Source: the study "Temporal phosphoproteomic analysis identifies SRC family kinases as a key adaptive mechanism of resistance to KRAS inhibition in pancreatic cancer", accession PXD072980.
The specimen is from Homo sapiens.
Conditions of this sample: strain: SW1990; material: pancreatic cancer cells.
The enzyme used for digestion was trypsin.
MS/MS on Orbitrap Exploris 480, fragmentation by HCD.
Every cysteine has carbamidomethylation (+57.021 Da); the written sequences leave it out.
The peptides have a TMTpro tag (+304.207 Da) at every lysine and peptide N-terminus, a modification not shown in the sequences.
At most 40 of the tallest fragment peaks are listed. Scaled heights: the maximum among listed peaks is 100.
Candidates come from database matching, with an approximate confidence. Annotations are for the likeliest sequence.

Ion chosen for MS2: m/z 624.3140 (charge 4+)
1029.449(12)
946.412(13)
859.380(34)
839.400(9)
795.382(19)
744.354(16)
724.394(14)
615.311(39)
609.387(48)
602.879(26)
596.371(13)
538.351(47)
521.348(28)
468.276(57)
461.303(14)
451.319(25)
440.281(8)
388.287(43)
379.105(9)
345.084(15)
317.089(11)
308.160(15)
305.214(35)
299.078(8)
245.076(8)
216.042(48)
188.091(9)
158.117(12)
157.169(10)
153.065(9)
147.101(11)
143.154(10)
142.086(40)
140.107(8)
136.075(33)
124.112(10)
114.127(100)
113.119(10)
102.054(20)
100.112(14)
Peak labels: 468.28 b1, 609.39 y3, 216.04 imm. Y(ph), 538.35 y2, 615.31 b2, 305.21 intact tag, 859.38 b4, 136.08 imm. Y, 521.35 y4^2, 602.88 y5^2, 451.32 y1, 102.05 imm. E, 795.38 b4-CH4SO, 744.35 b3, 345.08 TY[+79.9663] internal, 724.39 y6^2, 596.37 YK internal, 946.41 b5, 1029.45 b6-H2O, 317.09 TY[+79.9663]-CO internal, 839.40 Y[+79.9663]YK internal, 245.08 ED internal, 440.28 a1
Top hit: YM[+15.9949]EDSTY[+79.9663]YKASK
Probability: 0.95
Alternative assignments: nothing close
Molecular formula: C90[13C]21H172N17[15N]6O36PS | Mass error: -2.1 ppm | Matched intensity: 64% | Bond coverage: 11 of 11 | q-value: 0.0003 | Protein: Focal adhesion kinase 1 (PTK2, Q05397) | Neutral mass: 2493.227 Da